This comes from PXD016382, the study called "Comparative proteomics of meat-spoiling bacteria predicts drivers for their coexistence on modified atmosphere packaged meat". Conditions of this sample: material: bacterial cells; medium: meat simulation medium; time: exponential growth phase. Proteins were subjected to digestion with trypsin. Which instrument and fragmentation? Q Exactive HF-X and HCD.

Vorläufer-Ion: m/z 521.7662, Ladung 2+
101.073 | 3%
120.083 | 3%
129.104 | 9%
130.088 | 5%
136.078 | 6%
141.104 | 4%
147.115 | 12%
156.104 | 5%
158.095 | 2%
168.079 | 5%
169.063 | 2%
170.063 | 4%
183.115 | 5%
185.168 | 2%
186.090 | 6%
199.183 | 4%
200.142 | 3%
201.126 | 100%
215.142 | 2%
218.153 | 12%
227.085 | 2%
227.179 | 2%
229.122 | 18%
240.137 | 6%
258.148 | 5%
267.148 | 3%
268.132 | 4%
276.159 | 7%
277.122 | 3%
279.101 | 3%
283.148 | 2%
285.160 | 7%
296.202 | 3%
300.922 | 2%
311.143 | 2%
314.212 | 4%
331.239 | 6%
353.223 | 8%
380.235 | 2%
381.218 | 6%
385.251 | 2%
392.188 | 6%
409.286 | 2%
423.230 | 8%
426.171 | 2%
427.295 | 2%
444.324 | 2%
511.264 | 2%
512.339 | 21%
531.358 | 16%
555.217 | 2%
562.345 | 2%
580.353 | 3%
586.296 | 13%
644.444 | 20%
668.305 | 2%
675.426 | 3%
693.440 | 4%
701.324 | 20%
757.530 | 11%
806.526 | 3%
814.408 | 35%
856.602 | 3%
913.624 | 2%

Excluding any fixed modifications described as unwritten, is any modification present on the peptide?
Modifications to report: none.

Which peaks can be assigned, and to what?
147.115 [y1], 276.159 [y2], 423.230 [y3], 586.296 [y4], 701.324 [y5], 814.408 [y6], 229.122 [b2], 129.104 [y1-H2O], 130.088 [y1-NH3], 258.148 [y2-H2O], 201.126 [a2], 314.212 [a3], 199.183 [int II-CO], 227.179 [int II], 277.122 [int FE], 279.101 [int DY], 283.148 [int YF-CO], 311.143 [int YF], 392.188 [int IDY], 426.171 [int DYF], 555.217 [int DYFE], 120.083 [imm F], 136.078 [imm Y]

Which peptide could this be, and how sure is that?
DIIDYFEK
P(correct): 99%
Apparently also in the isolation window: QGVILSIIAK (2+, m/z 521.34): 186.090 [b2], 218.153 [y2], 285.160 [b3], 331.239 [y3], 444.324 [y4], 531.358 [y5], 644.444 [y6], 757.530 [y7], 856.602 [y8], 913.624 [y9]